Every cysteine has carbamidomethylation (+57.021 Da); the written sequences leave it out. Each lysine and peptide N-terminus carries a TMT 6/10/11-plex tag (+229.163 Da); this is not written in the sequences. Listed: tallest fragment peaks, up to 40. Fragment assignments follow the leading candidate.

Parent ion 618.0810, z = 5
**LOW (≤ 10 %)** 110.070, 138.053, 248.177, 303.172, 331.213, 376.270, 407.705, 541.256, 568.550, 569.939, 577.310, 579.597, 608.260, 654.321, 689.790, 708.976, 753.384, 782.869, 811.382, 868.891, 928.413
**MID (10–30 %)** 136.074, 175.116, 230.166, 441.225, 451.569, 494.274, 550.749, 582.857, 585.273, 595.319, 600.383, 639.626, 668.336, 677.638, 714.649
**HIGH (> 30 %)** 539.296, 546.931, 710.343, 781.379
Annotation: 175.12 (y1 +R), 303.17 (y2 +Q), 539.30 (y4 +HV), 654.32 (y5 +D), 753.38 (y6 +V), 451.57 (y11^3), 546.93 (y14^3 +GND), 585.27 (y15^3 +N(deam)), 639.63 (y16^3 +Y), 677.64 (y17^3 +N), 331.21 (b1 +T), 494.27 (b2 +Y), 595.32 (b3 +T), 710.34 (b4 +D), 781.38 (b5 +A), 928.41 (b6 +M(ox)), 668.34 (y11-NH3^2), 782.87 (y13-NH3^2), 811.38 (y14-NH3^2), 868.89 (y15-NH3^2), 577.31 (b3-H2O), 110.07 (H immonium), 136.07 (Y immonium), 230.17 (whole tag)
Ranking:
#1 TYTDAM(ox)QNYN(deam)GNDERSRAVDHVQR: 0.60
#2 TYTDAM(ox)QNYNGN(deam)DERSRAVDHVQR: 0.10
#3 TYTDAM(ox)QN(deam)YNGNDERSRAVDHVQR: 0.10

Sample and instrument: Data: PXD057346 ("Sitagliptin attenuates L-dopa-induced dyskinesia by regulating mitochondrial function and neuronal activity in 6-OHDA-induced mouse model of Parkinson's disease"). The sample originates from Mus musculus. Recorded for this sample: run type: fraction series; material: striatum; mixed conditions: vehicle + L-dopa and sitagliptin + L-dopa; fraction: fraction 01. Proteins were digested with trypsin. Mass spectrometer: Orbitrap Exploris 240. Fragmentation method: HCD.